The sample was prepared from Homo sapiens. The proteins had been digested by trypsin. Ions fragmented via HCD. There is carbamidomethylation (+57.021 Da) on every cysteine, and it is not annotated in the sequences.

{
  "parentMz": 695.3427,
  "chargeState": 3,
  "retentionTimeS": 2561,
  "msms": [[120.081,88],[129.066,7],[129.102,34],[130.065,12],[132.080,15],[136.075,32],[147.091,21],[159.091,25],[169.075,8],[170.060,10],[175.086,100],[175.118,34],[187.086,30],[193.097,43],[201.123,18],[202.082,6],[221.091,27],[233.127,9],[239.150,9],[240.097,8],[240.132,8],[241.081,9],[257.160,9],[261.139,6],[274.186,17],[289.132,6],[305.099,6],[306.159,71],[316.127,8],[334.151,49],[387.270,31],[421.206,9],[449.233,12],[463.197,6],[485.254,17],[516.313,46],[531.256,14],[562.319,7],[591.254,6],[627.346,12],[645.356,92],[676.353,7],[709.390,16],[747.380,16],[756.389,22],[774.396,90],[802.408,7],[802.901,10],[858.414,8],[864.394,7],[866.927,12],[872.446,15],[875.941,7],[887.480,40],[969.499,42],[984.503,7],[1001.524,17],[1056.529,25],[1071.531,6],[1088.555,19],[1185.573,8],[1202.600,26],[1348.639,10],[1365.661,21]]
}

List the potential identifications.
FWEQKYNSNLEEEIVR (90%)

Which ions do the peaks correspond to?
175.118 y1 +R | 274.186 y2 +V | 387.270 y3 +I | 516.313 y4 +E | 645.356 y5 +E | 774.396 y6 +E | 887.480 y7 +L | 1001.524 y8 +N | 1088.555 y9 +S | 1202.600 y10 +N | 1365.661 y11 +Y | 747.380 y12++ +K | 334.151 b2 +FW | 463.197 b3 +E | 591.254 b4 +Q | 257.160 y2-NH3 | 627.346 y5-H2O | 756.389 y6-H2O | 984.503 y8-NH3 | 1071.531 y9-NH3 | 1185.573 y10-NH3 | 1348.639 y11-NH3 | 802.408 y13-H2O++ | 802.901 y13-NH3++ | 866.927 y14-H2O++ | 864.394 b6-H2O | 306.159 a2 | 202.082 int. NS | 316.127 int. WE | 120.081 imm(F) | 136.075 imm(Y) | 159.091 imm(W)

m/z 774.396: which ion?
The signal at m/z 774.396 corresponds to y6, namely the last 6 residues (EEEIVR), charge 1+.

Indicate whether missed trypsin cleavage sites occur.
1 skipped, after K5.